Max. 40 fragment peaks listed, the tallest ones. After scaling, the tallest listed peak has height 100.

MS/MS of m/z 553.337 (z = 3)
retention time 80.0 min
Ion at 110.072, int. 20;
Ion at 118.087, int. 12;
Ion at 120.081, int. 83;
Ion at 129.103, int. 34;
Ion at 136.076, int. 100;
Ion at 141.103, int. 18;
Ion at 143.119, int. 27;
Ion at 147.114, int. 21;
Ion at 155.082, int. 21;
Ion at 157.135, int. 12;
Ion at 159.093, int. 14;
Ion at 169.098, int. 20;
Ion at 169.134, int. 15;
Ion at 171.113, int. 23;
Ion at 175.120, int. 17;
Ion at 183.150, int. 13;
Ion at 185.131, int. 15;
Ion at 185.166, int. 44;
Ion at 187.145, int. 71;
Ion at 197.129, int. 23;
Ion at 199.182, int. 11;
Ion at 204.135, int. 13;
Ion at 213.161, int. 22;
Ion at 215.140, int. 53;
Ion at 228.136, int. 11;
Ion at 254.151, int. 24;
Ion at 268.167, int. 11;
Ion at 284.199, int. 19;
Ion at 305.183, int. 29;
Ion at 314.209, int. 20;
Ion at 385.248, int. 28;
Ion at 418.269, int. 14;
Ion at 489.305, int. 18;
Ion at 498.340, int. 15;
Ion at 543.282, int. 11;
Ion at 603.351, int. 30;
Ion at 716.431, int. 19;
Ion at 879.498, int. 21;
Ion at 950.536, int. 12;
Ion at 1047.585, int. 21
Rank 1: TLVAILPAYLNALTGK (very strong)
Modified residues: none
Formula: C78H132N18O21
Monoisotopic mass: 1656.9814 Da
Backbone bonds with an ion: 13 of 15
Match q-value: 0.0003
Precursor neutral mass: 1656.989 Da
Order not fixed by the main ion series: T1-L2
Fragment matches: 129.103 y1-H2O, 136.076 Imm-Y, 141.103 internal-PA-CO, 143.119 internal-VA-CO, 147.114 y1, 157.135 internal-AI-CO, 169.098 internal-PA, 171.113 internal-VA, 185.131 internal-AI, 185.166 internal-LV-CO, 187.145 a2, 197.129 b2-H2O, 204.135 y2, 213.161 internal-LV, 215.140 b2, 228.136 internal-LN, 284.199 internal-LVA, 305.183 y3, 314.209 b3, 385.248 b4, 418.269 y4, 489.305 y5, 603.351 y6, 716.431 y7, 879.498 y8, 950.536 y9, 1047.585 y10

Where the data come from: Protease used: trypsin. Ions fragmented via HCD.